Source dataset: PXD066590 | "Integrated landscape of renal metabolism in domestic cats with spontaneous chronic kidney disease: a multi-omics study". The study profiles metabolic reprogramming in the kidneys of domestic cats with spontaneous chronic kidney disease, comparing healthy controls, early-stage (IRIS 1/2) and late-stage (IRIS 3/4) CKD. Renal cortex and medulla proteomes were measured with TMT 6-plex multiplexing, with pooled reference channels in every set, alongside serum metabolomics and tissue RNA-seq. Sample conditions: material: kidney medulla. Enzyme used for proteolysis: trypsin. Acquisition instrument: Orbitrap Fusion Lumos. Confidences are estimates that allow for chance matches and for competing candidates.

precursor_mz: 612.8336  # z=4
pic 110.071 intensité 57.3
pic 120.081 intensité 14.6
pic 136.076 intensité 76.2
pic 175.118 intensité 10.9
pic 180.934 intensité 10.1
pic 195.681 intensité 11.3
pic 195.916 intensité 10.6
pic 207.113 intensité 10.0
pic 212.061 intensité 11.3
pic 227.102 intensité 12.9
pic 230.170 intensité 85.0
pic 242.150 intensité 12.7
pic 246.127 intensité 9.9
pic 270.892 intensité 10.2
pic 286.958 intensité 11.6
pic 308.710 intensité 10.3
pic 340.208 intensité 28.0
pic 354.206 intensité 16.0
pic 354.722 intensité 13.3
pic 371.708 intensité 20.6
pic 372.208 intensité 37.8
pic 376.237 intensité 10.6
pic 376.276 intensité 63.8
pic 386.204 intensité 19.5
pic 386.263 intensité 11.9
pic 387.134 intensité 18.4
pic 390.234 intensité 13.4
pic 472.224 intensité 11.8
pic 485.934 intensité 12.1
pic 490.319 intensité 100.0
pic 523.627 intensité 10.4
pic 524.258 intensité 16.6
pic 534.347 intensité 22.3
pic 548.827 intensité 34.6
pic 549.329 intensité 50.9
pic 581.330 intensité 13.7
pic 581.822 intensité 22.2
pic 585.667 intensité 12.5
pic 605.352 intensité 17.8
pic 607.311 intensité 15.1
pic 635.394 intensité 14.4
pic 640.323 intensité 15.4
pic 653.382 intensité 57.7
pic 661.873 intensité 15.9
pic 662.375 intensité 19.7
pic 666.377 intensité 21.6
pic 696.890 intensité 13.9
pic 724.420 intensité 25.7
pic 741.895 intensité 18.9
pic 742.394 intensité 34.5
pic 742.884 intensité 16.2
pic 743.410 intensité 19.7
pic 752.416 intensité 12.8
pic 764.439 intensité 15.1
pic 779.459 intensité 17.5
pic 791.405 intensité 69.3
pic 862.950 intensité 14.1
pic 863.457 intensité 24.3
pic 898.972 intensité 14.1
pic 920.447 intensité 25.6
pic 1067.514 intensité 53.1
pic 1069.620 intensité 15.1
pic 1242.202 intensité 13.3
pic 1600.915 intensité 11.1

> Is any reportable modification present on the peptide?
Affirmative: a TMT 6/10/11-plex tag on K7, carbamidomethylation on C10 and a TMT 6/10/11-plex tag on K16.

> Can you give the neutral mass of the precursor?
With 1.00728 as the proton mass, (m/z − 1.00728) × 4 = 2447.305 Da.

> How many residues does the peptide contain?
16 residues long.

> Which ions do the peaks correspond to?
110.071 [imm H]; 120.081 [imm F]; 136.076 [imm Y]; 230.170 [intact tag]; 242.150 [b2+]; 376.276 [y1+]; 387.134 [PEC[Carbamidomethyl] internal]; 490.319 [y2+]; 548.827 [b7++]; 640.323 [b5+]; 653.382 [y3+]; 661.873 [b9++]; 662.375 [b9++ M+1]; 724.420 [y4+]; 741.895 [b10++]; 862.950 [b12++]; 863.457 [b12++ M+1]

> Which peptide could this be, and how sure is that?
LQFHNVK[TMT6plex]PEC[Carbamidomethyl]LEAYNK[TMT6plex] [high]

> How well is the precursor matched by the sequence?
The expected m/z is 612.8332, making the error +0.7 ppm.

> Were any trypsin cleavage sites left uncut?
No, none.